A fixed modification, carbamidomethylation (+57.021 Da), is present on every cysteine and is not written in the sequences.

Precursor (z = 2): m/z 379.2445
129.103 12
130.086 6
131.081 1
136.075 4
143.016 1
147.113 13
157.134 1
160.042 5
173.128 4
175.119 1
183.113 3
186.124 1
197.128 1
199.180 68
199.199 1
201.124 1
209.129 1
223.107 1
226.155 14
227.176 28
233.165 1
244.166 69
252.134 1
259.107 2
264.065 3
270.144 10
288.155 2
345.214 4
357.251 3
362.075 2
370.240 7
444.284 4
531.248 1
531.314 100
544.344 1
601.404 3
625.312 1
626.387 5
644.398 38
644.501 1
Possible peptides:
* ILSSLPK	85%
* LLSSLPK	15%
Leucine and isoleucine cannot be told apart here.
Calculated mass: 756.4745 Da
Precursor error: -0.1 ppm
Explained intensity: 90%
Observed mass: 756.474 Da
Order not shown by the fragments: none
Assignments, assuming the first: y5 531.314, y2 244.166, a2 199.180, y6 644.398, b2 227.176, y2-H2O 226.155, y1 147.113, y1-H2O 129.103, int(LSS-H2O) 270.144, p-H2O++ 370.240, y1-NH3 130.086, y6-H2O 626.387, int(LS-CO) 173.128, y4 444.284, y3 357.251, int(LS-H2O) 183.113, int(LSS) 288.155, int(LS) 201.124

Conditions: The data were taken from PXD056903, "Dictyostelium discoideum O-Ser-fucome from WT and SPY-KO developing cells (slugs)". Biological source: Dictyostelium discoideum. Sample details: strain: AX3; genotype: wild type; treatment: immunoprecipitation with anti-O-Ser-fucose antibody; extract: anti-FOS immunoprecipitate. Peptides were generated by digestion with trypsin. Peptides were fragmented with HCD and the spectra were recorded on Q Exactive Plus.